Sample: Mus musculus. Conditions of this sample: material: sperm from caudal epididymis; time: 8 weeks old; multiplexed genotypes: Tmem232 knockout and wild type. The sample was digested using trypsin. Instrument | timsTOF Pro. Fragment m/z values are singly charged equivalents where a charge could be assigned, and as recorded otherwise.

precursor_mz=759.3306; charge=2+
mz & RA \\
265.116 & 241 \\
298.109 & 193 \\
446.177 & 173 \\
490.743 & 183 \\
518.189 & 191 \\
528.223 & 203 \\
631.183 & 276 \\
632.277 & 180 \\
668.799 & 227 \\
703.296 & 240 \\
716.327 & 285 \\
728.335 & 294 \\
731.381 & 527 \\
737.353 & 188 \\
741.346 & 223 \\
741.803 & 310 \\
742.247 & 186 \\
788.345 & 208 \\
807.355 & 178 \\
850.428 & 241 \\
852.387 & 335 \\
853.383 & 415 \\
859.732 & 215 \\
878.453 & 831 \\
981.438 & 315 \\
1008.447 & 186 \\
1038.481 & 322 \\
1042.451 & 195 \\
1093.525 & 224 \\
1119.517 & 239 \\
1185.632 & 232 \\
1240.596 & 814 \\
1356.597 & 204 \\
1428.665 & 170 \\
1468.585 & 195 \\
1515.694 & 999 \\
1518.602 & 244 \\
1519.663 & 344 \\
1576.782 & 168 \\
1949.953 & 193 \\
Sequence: YSNDC(+57.02)FNQWGVK [good]
Molecular formula: C67H92N18O21S
Calculated mass: 1516.6405 Da
Mass error: +4.0 ppm
Share of listed intensity explained: 16%
Bonds covered: 3 of 11
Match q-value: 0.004
Taxon: Mus musculus
Residues whose order the peaks leave open: Y1-D4, N7-K12
What each peak is:
731.38,y6
878.45,y7 +F
1038.48,y8 +C(+57.02)
668.80,y11-H2O++